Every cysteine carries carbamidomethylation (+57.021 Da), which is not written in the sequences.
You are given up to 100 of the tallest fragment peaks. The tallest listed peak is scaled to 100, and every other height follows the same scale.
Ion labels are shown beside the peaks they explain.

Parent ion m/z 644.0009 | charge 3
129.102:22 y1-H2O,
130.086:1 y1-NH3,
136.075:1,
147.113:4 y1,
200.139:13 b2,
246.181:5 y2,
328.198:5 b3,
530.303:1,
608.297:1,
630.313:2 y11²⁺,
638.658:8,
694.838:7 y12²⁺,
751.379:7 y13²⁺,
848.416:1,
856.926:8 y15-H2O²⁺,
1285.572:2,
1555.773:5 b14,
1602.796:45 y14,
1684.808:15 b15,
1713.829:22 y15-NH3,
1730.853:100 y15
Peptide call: AKQTLENERGELAN[Deamidated]EVK
Est. probability: 55%
Not ruled out: AKQTLEN[Deamidated]ERGELANEVK, 35%
These differ only in where the modification sits.
Protein match: Myosin-9 (Myh9, Q8VDD5); Protein's organism: Mus musculus; Precursor neutral mass: 1928.981 Da

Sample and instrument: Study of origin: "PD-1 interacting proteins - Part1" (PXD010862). The sample under study is from Mus musculus. Experimental condition: material: CD4+ effector T cells; extract: Strep-Tactin affinity purification of PD-1 complexes. Proteins were cut into peptides with trypsin. Measurements were performed with Orbitrap Fusion Lumos as the instrument. These are deconvoluted peaks, so an ion of higher charge, the precursor included, can appear at its 1+ m/z.